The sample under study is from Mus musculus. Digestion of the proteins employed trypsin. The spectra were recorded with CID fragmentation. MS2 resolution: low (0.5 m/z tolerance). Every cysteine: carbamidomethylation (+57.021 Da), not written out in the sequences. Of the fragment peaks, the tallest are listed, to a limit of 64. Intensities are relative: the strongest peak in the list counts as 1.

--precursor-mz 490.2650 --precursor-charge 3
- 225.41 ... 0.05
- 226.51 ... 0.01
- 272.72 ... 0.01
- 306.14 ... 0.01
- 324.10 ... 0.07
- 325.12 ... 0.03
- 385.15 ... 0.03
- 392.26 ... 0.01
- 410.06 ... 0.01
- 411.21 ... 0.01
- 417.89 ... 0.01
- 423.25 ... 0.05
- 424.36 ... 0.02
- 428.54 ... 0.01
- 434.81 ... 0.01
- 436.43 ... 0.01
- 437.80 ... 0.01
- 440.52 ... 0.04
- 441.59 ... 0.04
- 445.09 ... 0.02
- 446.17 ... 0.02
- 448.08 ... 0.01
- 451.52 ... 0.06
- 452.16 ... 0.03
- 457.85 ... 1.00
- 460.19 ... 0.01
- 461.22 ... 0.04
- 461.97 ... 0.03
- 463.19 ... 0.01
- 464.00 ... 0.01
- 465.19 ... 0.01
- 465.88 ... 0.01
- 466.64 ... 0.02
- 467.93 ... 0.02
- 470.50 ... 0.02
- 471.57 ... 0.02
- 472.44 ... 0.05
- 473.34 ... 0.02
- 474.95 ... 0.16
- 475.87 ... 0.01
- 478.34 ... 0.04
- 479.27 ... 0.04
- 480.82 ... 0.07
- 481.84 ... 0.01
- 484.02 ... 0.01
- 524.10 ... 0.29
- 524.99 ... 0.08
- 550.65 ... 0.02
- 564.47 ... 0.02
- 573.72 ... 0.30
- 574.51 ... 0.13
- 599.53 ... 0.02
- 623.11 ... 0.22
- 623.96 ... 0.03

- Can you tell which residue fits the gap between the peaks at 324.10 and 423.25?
  The interval measures 99.15 and matches valine (V), residue mass 99.07.

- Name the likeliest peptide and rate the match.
  SHVVPGGRLT[Phospho]LPR [confident]

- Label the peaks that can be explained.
  precursor-H3PO4^3+: 457.85
y10^2+ or y11-H3PO4^2+: 573.72
y9^2+: 524.10
y11^2+: 623.11
y9-H3PO4^2+ or y8^2+: 474.95
b3: 324.10
b4: 423.25
y3: 385.15
b11-H3PO4^2+: 550.65
b4 isotope: 424.36

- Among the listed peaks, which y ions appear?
  y3, y9 and y11.